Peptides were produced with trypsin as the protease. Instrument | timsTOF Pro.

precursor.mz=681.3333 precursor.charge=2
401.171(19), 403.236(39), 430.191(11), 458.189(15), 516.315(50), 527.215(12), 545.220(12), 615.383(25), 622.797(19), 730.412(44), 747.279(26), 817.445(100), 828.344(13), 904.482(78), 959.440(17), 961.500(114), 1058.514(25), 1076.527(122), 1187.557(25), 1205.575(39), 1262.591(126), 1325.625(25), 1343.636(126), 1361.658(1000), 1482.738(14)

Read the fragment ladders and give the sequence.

Since the precursor at m/z 681.3333 has charge 2+, its neutral mass is 1360.652 Da.

y series, read from the C-terminus, starting from water plus a proton (19.018):
y? 403.236: +384.218 = a gap, not read here
y? 516.315: +113.079 = L/I
y? 615.383: +99.068 = V
y? 730.412: +115.029 = D
y? 817.445: +87.033 = S
y? 904.482: +87.037 = S
y? 961.500: +57.018 = G
y? 1076.527: +115.027 = D
y? 1205.575: +129.048 = E
y? 1262.591: +57.016 = G
Step from the final y ion to the whole peptide (MH+): 99.07 = V

Beginning at a proton (1.007), read the b ions from the N-terminus:
b? 401.171: +400.164 = a gap, not read here
b? 458.189: +57.018 = G
b? 545.220: +87.031 = S
b? 747.279: +202.059 = a gap that fits A + M, or D + S (order open)
b? 959.440: +212.161 = a gap that fits L/I + V (order open)
b? 1058.514: +99.074 = V
b? 1187.557: +129.043 = E
How far from the last b ion to MH+ minus water? 156.09 = R

The assignment is VGEDGSSDVLVER, and calculation gives its mass as 1360.647 Da. Caveat: nothing in these steps tells L from I.

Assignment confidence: very high
Peak labels:
mz,ion
1361.658,precursor
1262.591,y12
1076.527,y10
961.500,y9
817.445,y7
904.482,y8
516.315,y4
730.412,y6
403.236,y3
1205.575,y11
747.279,b8
1187.557,b12
1058.514,b11
615.383,y5
401.171,b4
622.797,y12-H2O++
959.440,b10
458.189,b5
828.344,b9-H2O
527.215,b6-H2O
545.220,b6